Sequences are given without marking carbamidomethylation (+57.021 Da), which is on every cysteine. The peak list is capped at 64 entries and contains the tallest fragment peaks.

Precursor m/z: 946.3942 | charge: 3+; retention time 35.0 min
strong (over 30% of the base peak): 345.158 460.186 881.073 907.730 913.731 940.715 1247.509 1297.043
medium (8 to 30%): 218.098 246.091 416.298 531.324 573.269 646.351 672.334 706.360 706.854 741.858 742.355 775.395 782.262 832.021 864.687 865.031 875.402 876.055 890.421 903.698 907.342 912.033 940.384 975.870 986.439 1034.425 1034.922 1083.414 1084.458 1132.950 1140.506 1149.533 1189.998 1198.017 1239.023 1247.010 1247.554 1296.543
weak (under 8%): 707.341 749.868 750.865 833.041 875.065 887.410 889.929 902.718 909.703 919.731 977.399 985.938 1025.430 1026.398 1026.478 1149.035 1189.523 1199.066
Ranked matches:
  NMVDLVNTHHLHSS[Phospho]S[Phospho]DDEDDRLK (45%)
  NMVDLVNTHHLHS[Phospho]S[Phospho]SDDEDDRLK (25%)
  NMVDLVNTHHLHS[Phospho]SS[Phospho]DDEDDRLK (25%)
From protein: Serine/threonine-protein phosphatase 6 regulatory subunit 1 (PPP6R1, Q9UPN7)
Organism: Homo sapiens
Peak assignments (first sequence): 913.73 (precursor-H3PO4+++) | 940.72 (precursor-NH3+++) | 1247.51 (y20++ M+1) | 1297.04 (b22-H3PO4++) | 345.16 (b3) | 460.19 (b4) | 1247.01 (y20++) | 1132.95 (y18++) | 573.27 (b5) | 531.32 (y4) | 940.38 (precursor-H2O+++) | 1296.54 (y21++) | 1083.41 (y17++) | 1034.92 (y17-H3PO4++ M+1) | 672.33 (b6) | 416.30 (y3) | 246.09 (b2) | 890.42 (y7) | 907.34 (y14++) | 975.87 (y15++) | 1198.02 (y20-H3PO4++) | 218.10 (a2) | 775.40 (y6) | 1140.51 (y19-H3PO4++) | 782.26 (y12++) | 1247.55 (y21-H3PO4++) | 1034.43 (y17-H3PO4++) | 646.35 (y5) | 977.40 (y16-H3PO4++) | 1026.40 (y16++) | 749.87 (b13++)

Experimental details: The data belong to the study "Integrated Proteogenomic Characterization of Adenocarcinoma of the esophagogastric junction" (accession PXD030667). The sample under study is from Homo sapiens. The digesting enzyme was trypsin. Spectrometer: autoflex.